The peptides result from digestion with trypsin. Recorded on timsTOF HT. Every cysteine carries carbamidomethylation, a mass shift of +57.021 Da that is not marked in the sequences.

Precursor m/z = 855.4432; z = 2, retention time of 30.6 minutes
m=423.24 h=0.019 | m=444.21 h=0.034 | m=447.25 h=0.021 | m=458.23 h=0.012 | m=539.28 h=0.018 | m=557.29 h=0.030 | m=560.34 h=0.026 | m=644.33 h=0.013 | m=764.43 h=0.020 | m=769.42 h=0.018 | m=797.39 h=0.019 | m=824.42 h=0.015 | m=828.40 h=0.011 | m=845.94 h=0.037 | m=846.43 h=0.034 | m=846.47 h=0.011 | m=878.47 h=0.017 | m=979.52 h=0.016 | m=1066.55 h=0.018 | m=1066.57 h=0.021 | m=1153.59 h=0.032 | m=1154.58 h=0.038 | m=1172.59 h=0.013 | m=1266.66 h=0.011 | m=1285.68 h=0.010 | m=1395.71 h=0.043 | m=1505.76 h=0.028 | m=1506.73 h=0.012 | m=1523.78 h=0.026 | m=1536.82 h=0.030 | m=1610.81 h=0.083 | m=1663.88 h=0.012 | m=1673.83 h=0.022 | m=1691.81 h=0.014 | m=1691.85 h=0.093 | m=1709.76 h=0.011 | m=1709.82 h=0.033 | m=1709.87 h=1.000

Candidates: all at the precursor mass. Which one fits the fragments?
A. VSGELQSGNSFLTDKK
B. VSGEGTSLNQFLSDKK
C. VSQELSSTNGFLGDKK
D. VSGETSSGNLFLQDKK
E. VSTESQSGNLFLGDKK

Answer: C
The number of matched b and y ions is 2 for A, 3 for B, 14 for C, 2 for D and 4 for E.

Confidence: 0.99
Peak assignments: 1709.87 is precursor | 1610.81 is y15 | 1395.71 is y13 | 1154.58 is y11 13C | 846.43 is precursor-H2O++ | 444.21 is b4 | 1153.59 is y11 | 557.29 is b5 | 1505.76 is y14-H2O | 1523.78 is y14 | 560.34 is y5 | 447.25 is y4 | 764.43 is y7 | 797.39 is y15-NH3++ | 539.28 is b5-H2O | 1066.55 is y10 | 878.47 is y8 | 979.52 is y9 | 644.33 is b6 | 458.23 is internal SQEL | 1506.73 is y14-NH3 | 1266.66 is y12